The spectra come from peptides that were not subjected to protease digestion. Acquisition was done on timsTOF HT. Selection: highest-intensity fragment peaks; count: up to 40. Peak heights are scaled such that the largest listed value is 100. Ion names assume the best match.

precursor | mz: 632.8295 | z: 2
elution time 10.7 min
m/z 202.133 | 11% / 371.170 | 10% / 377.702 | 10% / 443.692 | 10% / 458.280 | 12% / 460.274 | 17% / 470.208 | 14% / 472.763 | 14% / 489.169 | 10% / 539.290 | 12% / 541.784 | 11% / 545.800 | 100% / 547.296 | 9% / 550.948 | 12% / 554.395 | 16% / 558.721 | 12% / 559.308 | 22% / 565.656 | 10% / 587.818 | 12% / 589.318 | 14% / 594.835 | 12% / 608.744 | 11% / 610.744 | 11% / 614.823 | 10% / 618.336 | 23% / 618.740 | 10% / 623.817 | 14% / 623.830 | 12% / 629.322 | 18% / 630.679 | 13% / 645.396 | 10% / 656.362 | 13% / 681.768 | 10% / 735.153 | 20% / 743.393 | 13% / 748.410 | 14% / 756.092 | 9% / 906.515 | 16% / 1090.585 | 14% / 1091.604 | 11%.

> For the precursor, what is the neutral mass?
First m/z − 1.00728, then × 2: 1263.644 Da.

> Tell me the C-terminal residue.
E (glutamate).

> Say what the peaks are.
460.274 y(4) | 645.396 y(6) +GK | 906.515 y(8) +FN | 1090.585 y(10) +PS | 545.800 y(10)(2+) | 589.318 y(11)(2+) +S | 559.308 b(11)(2+) | 623.830 precursor-18(2+)

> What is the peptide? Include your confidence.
{"SSPSFNGKKALE": "99%"}

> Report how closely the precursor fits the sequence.
Theoretical m/z = 632.8302, thus error = -1.2 ppm.

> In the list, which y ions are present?
y4, y6, y8, y10 and y11.

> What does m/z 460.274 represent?
The peak at m/z 460.274 is assigned to y(4), which represents the last 4 residues (KALE), charge 1+.